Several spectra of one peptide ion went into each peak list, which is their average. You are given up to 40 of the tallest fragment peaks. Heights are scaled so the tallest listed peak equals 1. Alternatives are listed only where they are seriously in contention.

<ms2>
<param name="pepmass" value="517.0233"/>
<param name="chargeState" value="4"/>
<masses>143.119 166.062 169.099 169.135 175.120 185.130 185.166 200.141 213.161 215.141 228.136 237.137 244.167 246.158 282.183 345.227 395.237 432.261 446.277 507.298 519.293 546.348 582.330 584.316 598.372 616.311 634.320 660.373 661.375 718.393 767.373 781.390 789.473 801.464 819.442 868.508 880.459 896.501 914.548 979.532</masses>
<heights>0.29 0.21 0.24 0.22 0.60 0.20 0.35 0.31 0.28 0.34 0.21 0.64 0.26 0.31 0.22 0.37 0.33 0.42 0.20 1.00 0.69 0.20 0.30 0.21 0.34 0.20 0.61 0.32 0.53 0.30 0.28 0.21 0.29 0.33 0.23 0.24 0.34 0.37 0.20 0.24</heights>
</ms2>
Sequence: VHYTGKLIDGTVFDSSVAR
Match confidence: 99%
PTMs: none
Formula: C92H145N25O29
Calculated mass: 2064.0640 Da
Share of listed intensity explained: 34%
Source protein: FKBP-type 22 kDa peptidyl-prolyl cis-trans isomerase (fklB, P0A9L3)
Location: 125-143
Organism: Escherichia coli
Peak annotations:
* 175.120 = y1+
* 237.137 = b2+
* 246.158 = y2+
* 345.227 = y3+
* 432.261 = y4+
* 519.293 = y5+
* 584.316 = b11-H2O++
* 616.311 = y6-H2O+
* 634.320 = y6+
* 781.390 = y7+
* 880.459 = y8+

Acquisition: The analysed material came from Escherichia coli. Fragmentation technique: HCD.